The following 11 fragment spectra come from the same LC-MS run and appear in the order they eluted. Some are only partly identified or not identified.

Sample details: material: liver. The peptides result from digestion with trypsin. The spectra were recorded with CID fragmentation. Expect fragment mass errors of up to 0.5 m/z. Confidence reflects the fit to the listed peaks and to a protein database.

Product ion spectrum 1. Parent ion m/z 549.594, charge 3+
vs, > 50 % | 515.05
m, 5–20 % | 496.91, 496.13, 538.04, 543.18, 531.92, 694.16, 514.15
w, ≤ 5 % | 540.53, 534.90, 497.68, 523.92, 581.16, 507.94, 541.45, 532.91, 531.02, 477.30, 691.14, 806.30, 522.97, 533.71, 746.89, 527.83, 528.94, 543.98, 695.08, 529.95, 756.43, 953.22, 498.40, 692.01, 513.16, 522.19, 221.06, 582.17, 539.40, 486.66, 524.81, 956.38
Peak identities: {"806.30": "y6", "477.30": "y7 2+ +F", "581.16": "b5", "694.16": "b6 +I", "956.38": "b8 +FD", "582.17": "b5 M+1", "695.08": "b6 M+1"}
Best match: HQEGEIFDTE(cam)KEK (prob. 15%); HQEGEIFDTEKE(cam)K (prob. 10%); HQEGEIFDTEK(cam)EK (prob. 10%); another sequence or form (prob. 65%)
Same sequence; the site is what is uncertain.

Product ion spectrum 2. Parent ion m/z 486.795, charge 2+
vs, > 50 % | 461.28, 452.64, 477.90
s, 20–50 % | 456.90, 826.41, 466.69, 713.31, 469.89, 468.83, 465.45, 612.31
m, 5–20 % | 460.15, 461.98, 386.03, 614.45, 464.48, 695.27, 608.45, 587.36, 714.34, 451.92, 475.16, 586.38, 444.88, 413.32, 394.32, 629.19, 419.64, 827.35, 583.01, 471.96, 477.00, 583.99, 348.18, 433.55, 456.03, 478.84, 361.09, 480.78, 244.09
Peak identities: none
Best match: none found

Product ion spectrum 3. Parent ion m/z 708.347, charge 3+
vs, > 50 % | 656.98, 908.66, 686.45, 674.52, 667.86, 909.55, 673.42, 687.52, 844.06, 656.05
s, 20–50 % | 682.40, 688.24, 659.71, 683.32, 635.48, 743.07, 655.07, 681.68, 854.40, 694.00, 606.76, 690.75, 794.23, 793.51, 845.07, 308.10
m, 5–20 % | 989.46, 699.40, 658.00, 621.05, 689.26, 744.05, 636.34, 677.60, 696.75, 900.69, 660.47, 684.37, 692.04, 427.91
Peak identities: {"686.45": "y6", "854.40": "y8 +PA", "427.91": "y8 2+", "743.07": "y13 2+", "793.51": "y14 2+ +T", "844.06": "y15 2+ +T", "908.66": "y16 2+ +E", "659.71": "y17 3+ +C(cam)", "308.10": "b2 +FC(cam)", "635.48": "b10 2+", "989.46": "b17 2+"}
Best match: FC(cam)ETTIGC(cam)KD(cam)PAQGQLLK (prob. 40%); FC(cam)ETTIGC(cam)K(cam)DPAQGQLLK (prob. 30%); another sequence or form (prob. 30%)
Same sequence; the site is what is uncertain.

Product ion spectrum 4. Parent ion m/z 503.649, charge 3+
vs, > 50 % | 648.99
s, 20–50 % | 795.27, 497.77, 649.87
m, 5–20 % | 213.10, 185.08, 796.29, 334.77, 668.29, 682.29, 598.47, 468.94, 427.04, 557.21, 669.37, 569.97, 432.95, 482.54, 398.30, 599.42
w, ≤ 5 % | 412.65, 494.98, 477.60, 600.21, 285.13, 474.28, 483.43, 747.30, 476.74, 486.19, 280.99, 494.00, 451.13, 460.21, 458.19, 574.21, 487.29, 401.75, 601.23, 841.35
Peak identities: {"458.19": "y4", "668.29": "y6 +PI", "334.77": "y6 2+", "476.74": "y8 2+ +VK(cam)", "569.97": "y9 2+ +W", "598.47": "y10 2+ +G", "648.99": "y11 2+ +T", "213.10": "b2 +LV", "557.21": "b5 +TGW", "841.35": "b7 +VK(cam)", "185.08": "a2", "497.77": "precursor-H2O 3+"}
Best match: LVTGWVK(cam)PIIIGR (prob. 70%); another sequence or form (prob. 30%)

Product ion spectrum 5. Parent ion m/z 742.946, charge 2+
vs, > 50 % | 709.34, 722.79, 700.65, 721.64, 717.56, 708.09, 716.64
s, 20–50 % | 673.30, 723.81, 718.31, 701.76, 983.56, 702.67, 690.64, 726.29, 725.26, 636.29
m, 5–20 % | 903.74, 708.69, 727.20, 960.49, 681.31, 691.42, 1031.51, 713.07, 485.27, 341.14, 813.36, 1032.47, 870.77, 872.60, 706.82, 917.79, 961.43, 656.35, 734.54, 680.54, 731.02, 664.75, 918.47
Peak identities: none
Best match: no confident match

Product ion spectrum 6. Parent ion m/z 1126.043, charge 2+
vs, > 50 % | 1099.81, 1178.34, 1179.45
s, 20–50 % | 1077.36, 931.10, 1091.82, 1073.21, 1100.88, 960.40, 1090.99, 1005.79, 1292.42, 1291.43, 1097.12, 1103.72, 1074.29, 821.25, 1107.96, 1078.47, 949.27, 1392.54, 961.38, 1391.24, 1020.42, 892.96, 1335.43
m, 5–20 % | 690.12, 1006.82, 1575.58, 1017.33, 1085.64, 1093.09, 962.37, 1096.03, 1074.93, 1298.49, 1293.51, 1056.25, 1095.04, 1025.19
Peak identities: {"690.12": "y6", "821.25": "y7 +M", "949.27": "y8 +Q", "1020.42": "y9 +A", "1077.36": "y10 +G", "1178.34": "y11 +T", "1291.43": "y12 +I", "1575.58": "y15 +GNI", "960.40": "b9", "1073.21": "b10 +I", "1056.25": "b10-NH3", "961.38": "b9 M+1", "1074.29": "b10 M+1", "1078.47": "y10 M+1", "1179.45": "y11 M+1"}
Best match: (cam)-GGDFLEGNIITGAQMSQVNSR (prob. 35%); another sequence or form (prob. 65%)

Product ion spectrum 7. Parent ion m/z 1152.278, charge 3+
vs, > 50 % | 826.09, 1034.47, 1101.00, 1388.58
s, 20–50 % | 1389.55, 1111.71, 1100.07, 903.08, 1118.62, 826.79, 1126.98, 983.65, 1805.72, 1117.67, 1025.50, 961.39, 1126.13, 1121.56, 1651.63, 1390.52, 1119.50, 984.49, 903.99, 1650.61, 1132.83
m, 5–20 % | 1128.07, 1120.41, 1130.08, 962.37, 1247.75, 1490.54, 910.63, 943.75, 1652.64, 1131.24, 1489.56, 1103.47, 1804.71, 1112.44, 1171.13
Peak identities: {"961.39": "y9", "1388.58": "y14", "1489.56": "y15 +T", "1804.71": "y18 +PAF", "903.08": "y18 2+", "1103.47": "y22 2+", "1650.61": "b14", "826.09": "b14 2+", "983.65": "b17 2+ +PAF", "1034.47": "b18 2+ +T", "1117.67": "b20 2+ +PA", "1247.75": "b23 2+ +TGT", "1025.50": "b18-NH3 2+ or b18-H2O 2+", "962.37": "y9 M+1", "1389.55": "y14 M+1", "1490.54": "y15 M+1", "1651.63": "b14 M+1"}
Best match: (cam)-KRPIHLSFDVDGLDPAFTPATGTPVLGGLSYR (prob. 25%); another sequence or form (prob. 75%)

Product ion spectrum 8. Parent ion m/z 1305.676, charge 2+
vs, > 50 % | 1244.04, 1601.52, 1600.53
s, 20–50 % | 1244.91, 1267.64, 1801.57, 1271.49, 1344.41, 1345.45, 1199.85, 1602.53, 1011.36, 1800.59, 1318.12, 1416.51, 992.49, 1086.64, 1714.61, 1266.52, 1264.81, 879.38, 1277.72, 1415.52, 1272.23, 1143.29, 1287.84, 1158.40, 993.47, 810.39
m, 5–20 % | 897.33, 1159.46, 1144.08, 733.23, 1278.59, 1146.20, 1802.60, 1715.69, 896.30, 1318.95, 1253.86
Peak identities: none
Best match: none found

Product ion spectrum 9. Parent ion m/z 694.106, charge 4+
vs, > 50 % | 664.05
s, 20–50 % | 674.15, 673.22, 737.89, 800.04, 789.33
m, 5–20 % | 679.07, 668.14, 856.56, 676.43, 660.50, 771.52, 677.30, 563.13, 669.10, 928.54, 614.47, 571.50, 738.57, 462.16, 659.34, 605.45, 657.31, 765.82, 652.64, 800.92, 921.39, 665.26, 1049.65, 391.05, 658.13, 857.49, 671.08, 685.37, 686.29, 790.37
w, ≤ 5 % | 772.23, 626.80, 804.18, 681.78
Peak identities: none
Best match: unidentified

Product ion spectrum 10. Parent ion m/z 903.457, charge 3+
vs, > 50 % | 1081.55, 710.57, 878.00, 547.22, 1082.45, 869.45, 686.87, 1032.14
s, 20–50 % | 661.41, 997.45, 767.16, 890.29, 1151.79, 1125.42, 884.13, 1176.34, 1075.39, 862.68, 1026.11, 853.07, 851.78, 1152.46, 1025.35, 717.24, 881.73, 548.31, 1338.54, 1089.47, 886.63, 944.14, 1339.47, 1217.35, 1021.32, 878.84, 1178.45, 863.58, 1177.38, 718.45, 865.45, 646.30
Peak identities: {"547.22": "y5", "646.30": "y6 +V", "717.24": "y7 +A", "1089.47": "y10 +DQE", "1176.34": "y11 +S", "710.57": "b11 2+", "767.16": "b12 2+ +I", "1032.14": "b17 2+", "1081.55": "b18 2+ +V", "1125.42": "b19 2+ +S", "1217.35": "b21 2+ +AL", "548.31": "y5 M+1", "1177.38": "y11 M+1"}
Best match: (cam)-LFYEHPIFSEVISDQEAVSALEK (prob. 30%); another sequence or form (prob. 70%)

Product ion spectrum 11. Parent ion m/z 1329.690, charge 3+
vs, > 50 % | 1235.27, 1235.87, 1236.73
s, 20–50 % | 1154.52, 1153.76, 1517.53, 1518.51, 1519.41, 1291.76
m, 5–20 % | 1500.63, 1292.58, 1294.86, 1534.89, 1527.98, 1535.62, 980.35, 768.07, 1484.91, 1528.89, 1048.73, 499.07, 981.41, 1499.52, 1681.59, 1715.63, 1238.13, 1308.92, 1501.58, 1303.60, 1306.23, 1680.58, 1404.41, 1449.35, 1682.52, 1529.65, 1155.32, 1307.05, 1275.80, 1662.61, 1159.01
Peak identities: {"499.07": "y5", "980.35": "y10", "768.07": "y15 2+", "1048.73": "y20 2+", "1153.76": "y22 2+ +PI", "1235.27": "y23 2+ +Y", "1291.76": "y24 2+ +I", "1449.35": "y27 2+ +SN(deam)L", "1484.91": "y28 2+ +A", "1527.98": "y29 2+ +S", "1681.59": "b16", "1275.80": "b24 2+", "1517.53": "y15-NH3", "1662.61": "y32-H2O 2+", "1500.63": "b15-H2O", "981.41": "y10 M+1", "1501.58": "b15-H2O M+1", "1682.52": "b16 M+1"}
Best match: SWQTAASTVSASN(deam)LIYPIFVTDVPDDVQPIASLPGVAR (prob. 55%); SWQTAASTVSASNLIYPIFVTDVPDDVQPIASLPGVAR selected as M+1 (prob. 25%); another sequence or form (prob. 20%)
The extra dalton could be deamidation or an isotope peak.